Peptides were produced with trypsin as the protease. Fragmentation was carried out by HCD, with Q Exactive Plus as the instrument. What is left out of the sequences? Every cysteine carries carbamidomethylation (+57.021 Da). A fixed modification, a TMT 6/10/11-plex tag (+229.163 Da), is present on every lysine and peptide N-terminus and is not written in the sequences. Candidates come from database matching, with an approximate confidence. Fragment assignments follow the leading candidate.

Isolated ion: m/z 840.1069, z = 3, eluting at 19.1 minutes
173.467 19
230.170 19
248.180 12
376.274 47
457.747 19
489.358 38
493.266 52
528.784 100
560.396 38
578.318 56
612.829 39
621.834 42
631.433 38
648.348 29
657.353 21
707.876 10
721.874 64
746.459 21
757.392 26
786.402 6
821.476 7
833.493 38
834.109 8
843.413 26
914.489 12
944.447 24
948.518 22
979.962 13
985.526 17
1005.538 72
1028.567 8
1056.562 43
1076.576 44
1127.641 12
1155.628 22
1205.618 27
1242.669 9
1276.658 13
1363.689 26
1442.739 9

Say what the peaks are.
y1 376.27
y2 489.36
y3 560.40
y4 631.43
y5 746.46
y6 833.49
y7 948.52
y8 1005.54
y9 1076.58
y10 1205.62
y11 1276.66
y12 1363.69
b7 914.49
b7^2+ 457.75
b8 985.53
b8^2+ 493.27
b9 1056.56
b9^2+ 528.78
b10 1155.63
b10^2+ 578.32
b11 1242.67
b11^2+ 621.83
b12^2+ 657.35
b13 1442.74
b13^2+ 721.87
b14^2+ 757.39
b16^2+ 843.41
b18^2+ 944.45
b19^2+ 979.96
b11-18^2+ 612.83
b12-18^2+ 648.35
a9 1028.57
a10 1127.64
precursor-18^3+ 834.11
intact tag 230.17

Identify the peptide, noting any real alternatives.
#1 RGEEAAAAAVSAEAGDSDAALK - 0.99